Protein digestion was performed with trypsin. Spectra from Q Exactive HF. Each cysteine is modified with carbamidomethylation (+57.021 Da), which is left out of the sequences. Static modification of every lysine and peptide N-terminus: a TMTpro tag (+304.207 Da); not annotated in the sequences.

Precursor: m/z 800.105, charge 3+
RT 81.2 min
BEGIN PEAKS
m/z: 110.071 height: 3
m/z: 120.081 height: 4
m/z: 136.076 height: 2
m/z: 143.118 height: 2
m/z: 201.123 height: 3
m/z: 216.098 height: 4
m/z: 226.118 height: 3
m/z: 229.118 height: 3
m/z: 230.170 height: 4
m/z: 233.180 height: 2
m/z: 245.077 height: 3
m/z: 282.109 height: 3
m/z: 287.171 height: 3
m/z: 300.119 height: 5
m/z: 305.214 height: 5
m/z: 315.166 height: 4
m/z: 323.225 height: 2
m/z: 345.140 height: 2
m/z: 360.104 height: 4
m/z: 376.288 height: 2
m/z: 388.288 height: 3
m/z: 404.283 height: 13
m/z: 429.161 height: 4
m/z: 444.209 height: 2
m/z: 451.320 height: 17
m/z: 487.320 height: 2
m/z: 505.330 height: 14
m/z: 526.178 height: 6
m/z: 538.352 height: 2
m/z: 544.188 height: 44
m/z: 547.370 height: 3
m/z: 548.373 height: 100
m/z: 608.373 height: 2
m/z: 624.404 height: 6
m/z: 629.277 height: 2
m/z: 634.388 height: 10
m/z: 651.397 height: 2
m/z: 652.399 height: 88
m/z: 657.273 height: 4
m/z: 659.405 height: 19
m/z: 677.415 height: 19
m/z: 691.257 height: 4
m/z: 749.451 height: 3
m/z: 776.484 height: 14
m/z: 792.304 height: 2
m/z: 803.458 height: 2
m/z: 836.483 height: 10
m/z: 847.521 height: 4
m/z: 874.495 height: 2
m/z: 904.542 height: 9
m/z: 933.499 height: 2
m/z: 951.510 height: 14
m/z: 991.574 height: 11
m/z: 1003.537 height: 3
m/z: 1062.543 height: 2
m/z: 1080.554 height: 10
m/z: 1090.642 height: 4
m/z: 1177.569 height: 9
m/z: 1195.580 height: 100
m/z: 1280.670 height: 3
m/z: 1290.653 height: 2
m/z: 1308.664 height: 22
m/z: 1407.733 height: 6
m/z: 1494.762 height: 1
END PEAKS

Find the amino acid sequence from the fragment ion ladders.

The 3+ precursor ion, m/z 800.105, has neutral mass 2397.293 Da.

Take water plus a proton (19.018) as the start and read the y series from the C-terminus:
y1 451.320: +432.302 = K(+304.21)
y2 548.373: +97.053 = P
y3 677.415: +129.042 = E
y4 776.484: +99.069 = V
y5 847.521: +71.037 = A
y6 904.542: +57.021 = G
y7 991.574: +87.032 = S
y8 1090.642: +99.068 = V
Gap between the last y ion and the whole peptide (MH+): 1307.66 = an unassigned stretch

The b series is read from the N-terminus and starts from a proton (1.007):
b1 404.283: +403.276 = V with the terminal +304.21
b2 505.330: +101.047 = T
b3 652.399: +147.069 = F
b4 749.451: +97.052 = P
b5 836.483: +87.032 = S
b6 951.510: +115.027 = D
b7 1080.554: +129.044 = E
b8 1195.580: +115.026 = D
b9 1308.664: +113.084 = L/I
b10 1407.733: +99.069 = V
b11 1494.762: +87.029 = S

Peptide match VTFPSDEDIVSGAVEPK; calc. mass 2397.292 Da. Caveat: nothing in these steps tells L from I.

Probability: 99%
Assignments:
- 120.081: immonium F
- 201.123: internal-DI-28
- 216.098: internal-SGA
- 229.118: internal-DI
- 245.077: internal-DE
- 282.109: internal-PSD-18
- 300.119: internal-PSD
- 305.214: tag ion
- 315.166: internal-VSGA
- 360.104: internal-DED
- 376.288: a_1
- 404.283: b_1
- 429.161: internal-PSDE
- 451.320: y_1
- 487.320: b_2-18
- 505.330: b_2
- 544.188: internal-PSDED
- 548.373: y_2
- 624.404: a_3
- 634.388: b_3-18
- 652.399: b_3
- 657.273: internal-PSDEDI
- 659.405: y_3-18
- 677.415: y_3
- 749.451: b_4
- 776.484: y_4
- 836.483: b_5
- 847.521: y_5
- 904.542: y_6
- 933.499: b_6-18
- 951.510: b_6
- 991.574: y_7
- 1062.543: b_7-18
- 1080.554: b_7
- 1090.642: y_8
- 1177.569: b_8-18
- 1195.580: b_8
- 1280.670: a_9
- 1290.653: b_9-18
- 1308.664: b_9
- 1407.733: b_10
- 1494.762: b_11